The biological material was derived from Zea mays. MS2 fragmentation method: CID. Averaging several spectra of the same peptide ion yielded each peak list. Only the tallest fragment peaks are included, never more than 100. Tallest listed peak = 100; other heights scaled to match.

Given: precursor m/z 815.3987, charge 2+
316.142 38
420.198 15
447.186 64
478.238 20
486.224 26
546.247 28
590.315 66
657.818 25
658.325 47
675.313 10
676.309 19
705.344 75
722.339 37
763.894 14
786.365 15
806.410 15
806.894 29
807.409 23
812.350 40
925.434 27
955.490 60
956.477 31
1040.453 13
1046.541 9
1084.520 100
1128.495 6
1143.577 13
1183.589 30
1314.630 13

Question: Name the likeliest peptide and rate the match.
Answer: SVEMVEHIDSSIQR
Assignment confidence: high

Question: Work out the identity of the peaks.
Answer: 316.142 (b3); 447.186 (b4); 478.238 (y8²⁺); 546.247 (b5); 590.315 (y5); 657.818 (y11²⁺); 705.344 (y6); 722.339 (y12²⁺); 812.350 (b7); 925.434 (b8); 955.490 (y8); 1040.453 (b9); 1084.520 (y9); 1183.589 (y10); 1314.630 (y11)

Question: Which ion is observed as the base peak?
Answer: The peak at m/z 1084.520 comes from y9, that is, the last 9 residues (EHIDSSIQR), charge 1+.